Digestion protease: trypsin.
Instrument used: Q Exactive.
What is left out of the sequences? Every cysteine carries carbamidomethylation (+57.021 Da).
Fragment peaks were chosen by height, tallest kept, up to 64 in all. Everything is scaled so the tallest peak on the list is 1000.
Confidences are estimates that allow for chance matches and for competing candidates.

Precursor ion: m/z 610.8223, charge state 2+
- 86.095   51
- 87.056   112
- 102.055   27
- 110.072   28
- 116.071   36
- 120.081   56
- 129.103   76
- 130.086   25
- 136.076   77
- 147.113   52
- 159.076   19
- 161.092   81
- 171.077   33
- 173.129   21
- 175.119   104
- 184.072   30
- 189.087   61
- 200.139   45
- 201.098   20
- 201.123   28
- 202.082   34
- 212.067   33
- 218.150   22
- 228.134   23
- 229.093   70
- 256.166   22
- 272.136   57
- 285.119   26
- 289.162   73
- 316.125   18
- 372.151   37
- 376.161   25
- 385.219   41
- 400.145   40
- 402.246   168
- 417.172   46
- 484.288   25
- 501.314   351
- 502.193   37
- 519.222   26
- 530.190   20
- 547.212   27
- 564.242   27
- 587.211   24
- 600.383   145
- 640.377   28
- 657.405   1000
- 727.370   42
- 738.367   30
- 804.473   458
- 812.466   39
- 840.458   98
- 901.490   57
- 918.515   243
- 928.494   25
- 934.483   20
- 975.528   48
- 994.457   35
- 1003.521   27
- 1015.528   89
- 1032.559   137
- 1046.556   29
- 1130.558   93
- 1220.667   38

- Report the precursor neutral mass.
  Applying (m/z − 1.00728) × 2 yields 1219.630 Da.

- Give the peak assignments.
  175.119: y1 +R; 289.162: y2 +N; 402.246: y3 +L; 501.314: y4 +V; 600.383: y5 +V; 657.405: y6 +G; 804.473: y7 +F; 918.515: y8 +N; 1032.559: y9 +N; 189.087: b2 +TS; 417.172: b4 +NN; 564.242: b5 +F; 272.136: y2-NH3; 385.219: y3-NH3; 484.288: y4-NH3; 640.377: y6-NH3; 901.490: y8-NH3; 1015.528: y9-NH3; 171.077: b2-H2O; 285.119: b3-H2O; 400.145: b4-NH3; 547.212: b5-NH3; 161.092: a2; 184.072: int SN-H2O; 200.139: int LN-CO; 201.098: int NN-CO; 202.082: int SN; 228.134: int LN; 229.093: int NN; 256.166: int GVV; 316.125: int SNN; 376.161: int NNF; 86.095: L/I immonium; 87.056: N immonium; 120.081: F immonium

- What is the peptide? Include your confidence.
  TSNNFGVVLNR, probability 0.99